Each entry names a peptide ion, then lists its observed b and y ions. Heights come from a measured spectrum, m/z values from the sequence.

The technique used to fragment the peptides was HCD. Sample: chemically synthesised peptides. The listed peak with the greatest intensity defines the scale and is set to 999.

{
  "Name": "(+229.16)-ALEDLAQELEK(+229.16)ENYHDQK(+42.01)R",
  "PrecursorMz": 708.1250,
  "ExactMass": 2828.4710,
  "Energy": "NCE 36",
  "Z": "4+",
  "peaks": [[175.12, 90, "y1"], [301.21, 80, "b1"], [363.19, 80, "y5^2+"], [414.29, 110, "b2"], [444.72, 40, "y6^2+"], [473.28, 220, "y3"], [543.33, 120, "b3"], [577.64, 40, "y11^3+"], [588.31, 190, "y4"], [658.36, 999, "b4"], [687.02, 30, "y14^3+"], [725.37, 190, "y5"], [744.89, 120, "y9^2+"], [771.45, 430, "b5"], [809.41, 150, "y10^2+"], [842.48, 340, "b6"], [849.99, 40, "b11^2+"], [865.95, 290, "y11^2+"], [888.43, 60, "y6"], [914.51, 40, "b12^2+"], [930.48, 320, "y12^2+"], [970.54, 70, "b7"], [971.53, 70, "b13^2+"], [994.51, 180, "y13^2+"], [1002.48, 60, "y7"], [1030.02, 50, "y14^2+"], [1099.58, 70, "b8"]]
}

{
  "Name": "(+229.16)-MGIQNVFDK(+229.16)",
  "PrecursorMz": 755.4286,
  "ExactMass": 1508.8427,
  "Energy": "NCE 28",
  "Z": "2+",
  "peaks": [[361.21, 230, "b1"], [376.28, 999, "y1"], [418.23, 90, "b2"], [491.30, 90, "y2"], [531.32, 220, "b3"], [638.37, 210, "y3"], [659.37, 140, "b4"], [737.44, 80, "y4"], [773.42, 120, "b5"], [851.48, 120, "y5"], [872.49, 150, "b6"], [979.54, 130, "y6"], [1019.55, 50, "b7"], [1092.63, 20, "y7"], [1134.58, 460, "b8"], [1149.65, 140, "y8"]]
}

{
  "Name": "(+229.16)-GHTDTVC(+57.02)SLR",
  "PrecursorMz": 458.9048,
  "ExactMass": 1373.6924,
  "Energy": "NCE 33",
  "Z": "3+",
  "peaks": [[175.12, 180, "y1"], [212.63, 270, "b2^2+"], [263.15, 160, "b3^2+"], [268.14, 50, "y4^2+"], [287.19, 110, "b1"], [288.20, 50, "y2"], [317.67, 30, "y5^2+"], [320.67, 869, "b4^2+"], [371.19, 300, "b5^2+"], [375.24, 240, "y3"], [420.72, 30, "b6^2+"], [424.25, 500, "b2"], [500.74, 10, "b7^2+"], [525.30, 30, "b3"], [535.27, 999, "y4"], [634.33, 320, "y5"], [640.33, 120, "b4"], [735.38, 320, "y6"], [741.37, 60, "b5"], [840.44, 20, "b6"], [850.41, 160, "y7"], [951.46, 40, "y8"]]
}

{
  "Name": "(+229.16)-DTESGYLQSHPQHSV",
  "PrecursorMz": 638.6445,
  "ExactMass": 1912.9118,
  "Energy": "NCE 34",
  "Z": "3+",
  "peaks": [[118.09, 70, "y1"], [205.12, 300, "y2"], [342.18, 430, "y3"], [345.20, 70, "b1"], [352.68, 60, "y6^2+"], [396.19, 30, "y7^2+"], [446.24, 100, "b2"], [460.22, 20, "y8^2+"], [470.24, 50, "y4"], [516.76, 40, "y9^2+"], [567.29, 569, "y5"], [575.29, 230, "b3"], [662.32, 130, "b4"], [670.32, 30, "y12^2+"], [674.32, 140, "b10^2+"], [704.35, 50, "y6"], [719.34, 999, "b5"], [722.85, 30, "b11^2+"], [786.88, 340, "b12^2+"], [791.38, 120, "y7"], [855.41, 140, "b13^2+"], [882.40, 829, "b6"], [919.44, 40, "y8"], [995.49, 220, "b7"], [1032.52, 50, "y9"], [1123.55, 100, "b8"], [1210.58, 100, "b9"], [1347.64, 30, "b10"]]
}

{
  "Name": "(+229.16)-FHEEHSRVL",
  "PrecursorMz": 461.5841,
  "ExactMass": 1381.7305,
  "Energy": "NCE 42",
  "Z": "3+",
  "peaks": [[132.10, 46, "y1"], [231.17, 92, "y2"], [257.65, 277, "b2^2+"], [306.18, 108, "y5^2+"], [322.17, 123, "b3^2+"], [377.24, 999, "b1"], [386.70, 46, "b4^2+"], [387.27, 61, "y3"], [455.22, 46, "b5^2+"], [474.30, 538, "y4"], [498.74, 15, "b6^2+"], [503.76, 15, "y8^2+"], [514.30, 599, "b2"], [611.36, 323, "y5"], [643.34, 169, "b3"], [740.40, 169, "y6"], [772.38, 108, "b4"], [869.45, 92, "y7"], [1006.51, 15, "y8"]]
}

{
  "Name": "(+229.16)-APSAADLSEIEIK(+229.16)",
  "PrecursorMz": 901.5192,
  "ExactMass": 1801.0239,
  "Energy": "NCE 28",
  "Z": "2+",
  "peaks": [[301.21, 999, "b1"], [376.28, 430, "y1"], [398.26, 20, "b2"], [485.29, 40, "b3"], [489.36, 300, "y2"], [556.33, 90, "b4"], [618.40, 200, "y3"], [627.37, 100, "b5"], [731.49, 130, "y4"], [742.39, 400, "b6"], [751.42, 360, "y12^2+"], [855.48, 80, "b7"], [860.53, 60, "y5"], [942.51, 40, "b8"], [947.56, 140, "y6"], [1060.65, 220, "y7"], [1071.55, 80, "b9"], [1175.67, 60, "y8"], [1184.64, 60, "b10"], [1246.71, 50, "y9"], [1313.68, 80, "b11"], [1317.75, 20, "y10"], [1404.78, 10, "y11"], [1426.76, 60, "b12"], [1501.83, 210, "y12"]]
}